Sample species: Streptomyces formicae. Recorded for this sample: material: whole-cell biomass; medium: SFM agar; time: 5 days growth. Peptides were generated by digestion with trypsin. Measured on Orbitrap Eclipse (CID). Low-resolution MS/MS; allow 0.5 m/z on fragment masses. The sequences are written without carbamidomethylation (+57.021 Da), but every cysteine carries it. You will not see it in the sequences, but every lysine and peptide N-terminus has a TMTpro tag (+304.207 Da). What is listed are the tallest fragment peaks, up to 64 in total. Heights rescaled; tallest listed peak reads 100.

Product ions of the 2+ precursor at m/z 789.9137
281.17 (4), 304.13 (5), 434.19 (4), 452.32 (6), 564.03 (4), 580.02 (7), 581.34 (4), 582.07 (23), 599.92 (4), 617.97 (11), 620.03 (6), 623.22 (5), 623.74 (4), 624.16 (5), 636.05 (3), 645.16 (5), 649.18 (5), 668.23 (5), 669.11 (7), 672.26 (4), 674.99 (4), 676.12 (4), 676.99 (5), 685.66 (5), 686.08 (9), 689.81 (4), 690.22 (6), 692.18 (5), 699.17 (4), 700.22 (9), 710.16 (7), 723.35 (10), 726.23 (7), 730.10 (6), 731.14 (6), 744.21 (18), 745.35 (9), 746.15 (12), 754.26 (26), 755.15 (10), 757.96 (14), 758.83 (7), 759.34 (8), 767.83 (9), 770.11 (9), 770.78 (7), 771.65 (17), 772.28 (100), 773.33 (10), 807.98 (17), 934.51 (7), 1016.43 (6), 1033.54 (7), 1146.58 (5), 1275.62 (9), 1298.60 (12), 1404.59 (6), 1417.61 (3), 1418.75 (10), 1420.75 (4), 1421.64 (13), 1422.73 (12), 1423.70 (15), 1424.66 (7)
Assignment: EELEEVLEER
How sure: high, 90%
Mods: only the fixed ones; Molecular formula: C61[13C]7H112N14[15N]2O26; Monoisotopic mass: 1577.8109 Da; Precursor error: +1.2 ppm; Explained intensity: 9%; Cleavages seen: 8 of 9; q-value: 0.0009; Species: Streptomyces formicae; Neutral mass: 1577.813 Da
What each peak is:
1275.62 → b8
1033.54 → b6
934.51 → b5
1404.59 → b9
452.32 → y7++
1016.43 → y8
304.13 → y2
1146.58 → b7
434.19 → b1